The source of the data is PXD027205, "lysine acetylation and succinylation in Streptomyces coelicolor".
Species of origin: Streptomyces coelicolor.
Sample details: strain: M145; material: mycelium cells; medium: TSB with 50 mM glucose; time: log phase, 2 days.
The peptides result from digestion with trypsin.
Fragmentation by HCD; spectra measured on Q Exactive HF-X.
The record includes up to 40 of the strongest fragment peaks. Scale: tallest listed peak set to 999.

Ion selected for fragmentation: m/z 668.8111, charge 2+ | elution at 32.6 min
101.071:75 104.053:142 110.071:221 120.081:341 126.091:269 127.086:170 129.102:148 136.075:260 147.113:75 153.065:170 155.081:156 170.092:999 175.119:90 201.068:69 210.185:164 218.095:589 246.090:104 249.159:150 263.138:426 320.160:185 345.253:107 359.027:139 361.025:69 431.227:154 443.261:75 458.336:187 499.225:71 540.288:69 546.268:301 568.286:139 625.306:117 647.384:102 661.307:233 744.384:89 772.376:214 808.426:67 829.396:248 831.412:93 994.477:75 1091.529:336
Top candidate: NMPYK(ac)HGFGPF
Estimated probability: 99%
Mods: acetylation on K5
Formula: C64H85N15O15S
Theoretical neutral mass: 1335.6070 Da
Precursor mass error: +0.5 ppm
Backbone bonds with an ion: 6 of 10
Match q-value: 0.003
Source protein: 4-aminobutyrate aminotransferase (gabT, O86823)
Species: Streptomyces coelicolor
Neutral mass: 1335.608 Da
Cleavage: one end was not made by the enzyme
Order not shown by the fragments: N1-M2, H6-F8, P10-F11
Assigned peaks: imm(M) at 104.05; imm(H) at 110.07; imm(F) at 120.08; imm(K(ac)-NH3) at 126.09; int. GP-CO at 127.09; imm(Y) at 136.08; int. GP at 155.08; a2 at 218.10; b2 at 246.09; y2 at 263.14; y3 at 320.16; int. PYK(ac) at 431.23; y9 2+ at 546.27; int. PYK(ac)H at 568.29; int. PYK(ac)HG at 625.31; y6 at 661.31; int. PYK(ac)HGF at 772.38; y7 at 831.41; y8 at 994.48; y9 at 1091.53